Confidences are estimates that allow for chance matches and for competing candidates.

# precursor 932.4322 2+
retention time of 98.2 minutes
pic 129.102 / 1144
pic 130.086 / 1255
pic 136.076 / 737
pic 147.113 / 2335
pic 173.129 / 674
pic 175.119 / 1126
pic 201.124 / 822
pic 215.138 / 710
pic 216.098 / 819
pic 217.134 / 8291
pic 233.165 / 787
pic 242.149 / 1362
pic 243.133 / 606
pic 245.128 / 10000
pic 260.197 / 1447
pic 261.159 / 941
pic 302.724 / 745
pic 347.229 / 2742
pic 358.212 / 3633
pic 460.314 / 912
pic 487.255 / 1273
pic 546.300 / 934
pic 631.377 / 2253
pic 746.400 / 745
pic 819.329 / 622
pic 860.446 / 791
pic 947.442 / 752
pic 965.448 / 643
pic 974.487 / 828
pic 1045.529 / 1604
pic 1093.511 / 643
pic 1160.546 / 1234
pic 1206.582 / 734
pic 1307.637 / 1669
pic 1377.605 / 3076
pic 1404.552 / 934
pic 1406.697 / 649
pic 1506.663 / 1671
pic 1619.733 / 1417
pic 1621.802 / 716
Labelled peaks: 129.10: y1-H2O, 130.09: y1-NH3, 147.11: y1, 173.13: IS-CO internal, 201.12: IS internal, 215.14: LE-CO internal, 217.13: a2, 233.17: FL-CO internal, 243.13: LE internal, 245.13: b2, 260.20: y2, 261.16: FL internal, 347.23: y3, 358.21: b3, 460.31: y4, 487.26: b4, 631.38: y6, 746.40: y7, 819.33: b7, 860.45: y8, 974.49: y9, 1045.53: y10, 1160.55: y11, 1377.61: y13, 1404.55: b13, 1619.73: y15
Best candidate: PFLEGC[Carbamidomethyl]DANNDGNISIK - high
Modified residues: carbamidomethylation on C6 | Calculated mass: 1862.8469 Da | Precursor error: +1.6 ppm | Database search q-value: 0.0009 | Observed mass: 1862.850 Da | Order taken from the database: P1-F2, G5-C6, G12-N13

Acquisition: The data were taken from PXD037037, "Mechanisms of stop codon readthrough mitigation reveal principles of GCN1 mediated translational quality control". Organisms in this study: Caenorhabditis elegans and Homo sapiens. Enzyme: trypsin. These are HCD spectra acquired on Q Exactive HF.